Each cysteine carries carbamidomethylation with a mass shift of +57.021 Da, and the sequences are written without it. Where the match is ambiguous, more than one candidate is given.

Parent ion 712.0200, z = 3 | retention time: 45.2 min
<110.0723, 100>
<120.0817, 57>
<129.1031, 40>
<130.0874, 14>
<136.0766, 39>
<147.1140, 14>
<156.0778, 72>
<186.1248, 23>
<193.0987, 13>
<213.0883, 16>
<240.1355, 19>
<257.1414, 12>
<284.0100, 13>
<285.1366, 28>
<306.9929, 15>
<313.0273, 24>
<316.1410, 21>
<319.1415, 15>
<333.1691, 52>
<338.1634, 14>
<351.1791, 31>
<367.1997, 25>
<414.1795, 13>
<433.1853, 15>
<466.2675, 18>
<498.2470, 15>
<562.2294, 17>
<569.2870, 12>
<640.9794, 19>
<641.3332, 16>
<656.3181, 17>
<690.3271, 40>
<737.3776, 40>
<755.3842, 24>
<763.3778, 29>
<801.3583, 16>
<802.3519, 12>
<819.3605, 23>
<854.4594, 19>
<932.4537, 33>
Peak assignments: Imm-H = 110.0723, y1+ = 156.0778, Imm-F = 120.0817, b3-H2O+ = 333.1691, b7-H2O+ = 737.3776, y5+ = 690.3271, Imm-Y = 136.0766, y7+ = 932.4537, b3+ = 351.1791, int(HF) = 285.1366, b7+ = 755.3842, a2+ = 186.1248, y6+ = 819.3605, y16+++ = 640.9794, b8+ = 854.4594, b6+ = 656.3181, y4+ = 562.2294, y6-H2O+ = 801.3583, y2+ = 319.1415, y3+ = 433.1853, b4+ = 498.2470, b5+ = 569.2870, int(HF-CO) = 257.1414
Assignment: NVHFASVVNSFIEKENYH
Est. probability: 99%
Could also be: none close
Mods: none; Chemical formula: C97H140N26O29; Mass error: +4.8 ppm; Bonds covered: 14 of 17; Protein match: Nucleotide triphosphate diphosphatase NUDT15 (NUDT15, Q9NV35); Residues: 74-91; Organism: Homo sapiens; Precursor neutral mass: 2133.038 Da; Residues whose order the peaks leave open: N1-V2, N9-F11

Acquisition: Source organism: Homo sapiens. These are HCD spectra.